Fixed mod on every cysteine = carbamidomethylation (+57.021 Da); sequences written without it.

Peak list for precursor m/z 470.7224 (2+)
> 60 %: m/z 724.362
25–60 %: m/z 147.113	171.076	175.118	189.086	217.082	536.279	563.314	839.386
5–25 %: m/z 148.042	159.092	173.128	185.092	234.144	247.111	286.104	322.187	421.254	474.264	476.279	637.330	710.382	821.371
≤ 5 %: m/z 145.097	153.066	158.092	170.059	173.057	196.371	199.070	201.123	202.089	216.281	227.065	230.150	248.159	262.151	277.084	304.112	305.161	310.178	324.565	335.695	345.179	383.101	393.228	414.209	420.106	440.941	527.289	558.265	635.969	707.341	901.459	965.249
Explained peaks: 175.118 [y1 +R], 322.187 [y2 +F], 421.254 [y3 +V], 536.279 [y4 +D], 637.330 [y5 +T], 724.362 [y6 +S], 839.386 [y7 +D], 217.082 [b2 +TD], 304.112 [b3 +S], 158.092 [y1-NH3], 305.161 [y2-NH3], 707.341 [y6-NH3], 821.371 [y7-H2O], 199.070 [b2-H2O], 286.104 [b3-H2O], 189.086 [a2]
Peptide candidates:
1) TDSTDVFR (near certain, 99%)
Share of listed intensity explained: 52%
Taxon: Caenorhabditis elegans
Precursor neutral mass: 939.430 Da
Stretches of unproven order: none

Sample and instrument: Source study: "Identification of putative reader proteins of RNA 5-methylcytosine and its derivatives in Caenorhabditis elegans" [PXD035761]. Sample origin: Caenorhabditis elegans. Sample conditions: material: whole worm lysate, RNA bait pulldown; time: gravid adult; medium: NGM plates with E. coli HB101. Protein cleavage by trypsin. Recorded on Q Exactive. These are deconvoluted peaks, so an ion of higher charge, the precursor included, can appear at its 1+ m/z.